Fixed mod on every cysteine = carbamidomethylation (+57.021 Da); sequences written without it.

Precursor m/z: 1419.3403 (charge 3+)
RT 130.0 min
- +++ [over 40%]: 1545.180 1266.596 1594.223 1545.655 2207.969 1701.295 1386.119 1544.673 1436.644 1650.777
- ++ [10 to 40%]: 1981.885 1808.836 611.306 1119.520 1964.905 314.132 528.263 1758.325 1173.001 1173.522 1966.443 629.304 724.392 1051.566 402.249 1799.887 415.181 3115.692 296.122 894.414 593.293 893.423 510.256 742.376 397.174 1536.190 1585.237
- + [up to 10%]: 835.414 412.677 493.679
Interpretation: VVEPSETLTIVSETPTEVHPEPSPSTMDFPESSTTDVQR
Estimated confidence: 0.90
PTMs: none | Monoisotopic mass: 4255.0002 Da | Precursor error: -0.3 ppm | Share of listed intensity explained: 71% | Bonds covered: 15 of 38 | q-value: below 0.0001 | From protein: Protein SON (Son, Q9QX47) | Taxon: Mus musculus
Explained peaks: 402.25 is y3, 893.42 is y8, 1119.52 is y10, 1266.60 is y11, 1981.89 is y18, 2207.97 is y20, 1173.00 is y21²⁺, 1386.12 is y25²⁺, 1436.64 is y26²⁺, 1544.67 is y28²⁺, 1594.22 is y29²⁺, 1650.78 is y30²⁺, 1701.30 is y31²⁺, 1964.91 is y36²⁺, 742.38 is b7, 1536.19 is y28-NH3²⁺, 1585.24 is y29-H2O²⁺, 1051.57 is b10-H2O, 296.12 is EPS-H2O internal, 314.13 is EPS internal, 415.18 is PSET internal, 528.26 is PSETL internal, 1545.18 is y28²⁺ 13C

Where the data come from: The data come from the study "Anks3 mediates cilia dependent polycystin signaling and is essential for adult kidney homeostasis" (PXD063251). Sampled organism(s): Mus musculus. Sample details: strain: Pkd1 flox/flox; Pax8rtTA; TetOCre; material: primary kidney cell culture; extract: anti-Anks3 immunoprecipitate, 75 kDa gel band. The peptides come from proteins digested with trypsin. Source instrument: Q Exactive Plus.